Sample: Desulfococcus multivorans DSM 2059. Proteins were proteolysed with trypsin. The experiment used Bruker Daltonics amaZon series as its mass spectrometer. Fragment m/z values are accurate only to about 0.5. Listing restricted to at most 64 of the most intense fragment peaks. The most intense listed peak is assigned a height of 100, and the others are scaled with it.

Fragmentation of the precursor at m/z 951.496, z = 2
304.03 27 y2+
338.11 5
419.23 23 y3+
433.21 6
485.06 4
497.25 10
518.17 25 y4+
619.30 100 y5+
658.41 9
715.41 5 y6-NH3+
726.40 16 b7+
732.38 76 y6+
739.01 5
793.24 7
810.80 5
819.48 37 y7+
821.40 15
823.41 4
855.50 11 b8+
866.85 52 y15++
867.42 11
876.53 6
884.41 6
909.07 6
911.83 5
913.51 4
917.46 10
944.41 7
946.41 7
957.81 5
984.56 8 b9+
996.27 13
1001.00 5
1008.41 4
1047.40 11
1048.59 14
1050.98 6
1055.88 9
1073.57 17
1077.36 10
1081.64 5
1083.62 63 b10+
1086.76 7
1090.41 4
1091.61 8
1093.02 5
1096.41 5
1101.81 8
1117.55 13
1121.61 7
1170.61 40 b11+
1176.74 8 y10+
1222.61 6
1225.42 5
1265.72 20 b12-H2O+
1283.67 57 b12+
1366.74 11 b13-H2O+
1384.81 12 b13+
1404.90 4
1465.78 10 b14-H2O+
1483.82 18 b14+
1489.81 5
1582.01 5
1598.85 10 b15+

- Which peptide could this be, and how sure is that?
  GIPMVDLEEVSLTVDER
Certainty: 99%
Alternative assignments: none in contention

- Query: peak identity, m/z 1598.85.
  Peak m/z 1598.85 -> b15+: the first 15 residues (GIPMVDLEEVSLTVD), charge 1+.